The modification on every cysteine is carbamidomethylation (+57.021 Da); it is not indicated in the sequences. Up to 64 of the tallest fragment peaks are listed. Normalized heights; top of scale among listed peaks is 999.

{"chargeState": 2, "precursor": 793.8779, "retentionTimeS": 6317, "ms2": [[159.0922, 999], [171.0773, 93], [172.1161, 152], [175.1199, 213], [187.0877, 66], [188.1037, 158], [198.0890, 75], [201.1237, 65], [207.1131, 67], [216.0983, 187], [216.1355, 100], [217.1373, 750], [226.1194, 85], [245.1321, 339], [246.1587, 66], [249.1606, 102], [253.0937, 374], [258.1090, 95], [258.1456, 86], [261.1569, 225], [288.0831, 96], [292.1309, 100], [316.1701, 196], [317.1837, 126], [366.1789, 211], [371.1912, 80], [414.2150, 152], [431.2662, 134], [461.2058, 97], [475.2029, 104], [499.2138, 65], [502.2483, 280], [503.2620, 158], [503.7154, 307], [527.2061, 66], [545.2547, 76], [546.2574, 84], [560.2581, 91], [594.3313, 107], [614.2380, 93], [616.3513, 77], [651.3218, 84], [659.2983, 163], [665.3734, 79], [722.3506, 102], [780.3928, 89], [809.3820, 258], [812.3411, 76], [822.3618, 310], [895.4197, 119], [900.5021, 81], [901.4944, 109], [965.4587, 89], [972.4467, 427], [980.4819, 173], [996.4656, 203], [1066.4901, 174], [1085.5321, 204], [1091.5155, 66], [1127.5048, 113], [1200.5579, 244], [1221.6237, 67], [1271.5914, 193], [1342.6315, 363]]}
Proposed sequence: MIAADIYSAFEEAR
Chance of being right: 99%
Calculated mass: 1585.7446 Da
Mass error: -2.1 ppm
Explained intensity: 33%
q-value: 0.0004
Source protein: Peptidase M3A/M3B catalytic domain-containing protein (A0A8R1WQU7)
Location: 654-667
Observed mass: 1585.741 Da
Explained peaks: y1 at 175.1199, a2 at 217.1373, b2 at 245.1321, y2 at 246.1587, int AAD at 258.1090, b3 at 316.1701, int IAAD at 371.1912, y6 at 722.3506, y7 at 809.3820, y8 at 972.4467, y9 at 1085.5321, y10 at 1200.5579, y11 at 1271.5914, y12 at 1342.6315

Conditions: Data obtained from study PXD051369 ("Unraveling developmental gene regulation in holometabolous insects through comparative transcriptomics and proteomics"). The sample analysed here came from Bombyx mori. Sample conditions: material: whole animal; time: pupa, day 3 post-pupation; stage: pupa. Proteins were digested with trypsin. MS instrument: Orbitrap Exploris 480 | fragmentation: HCD.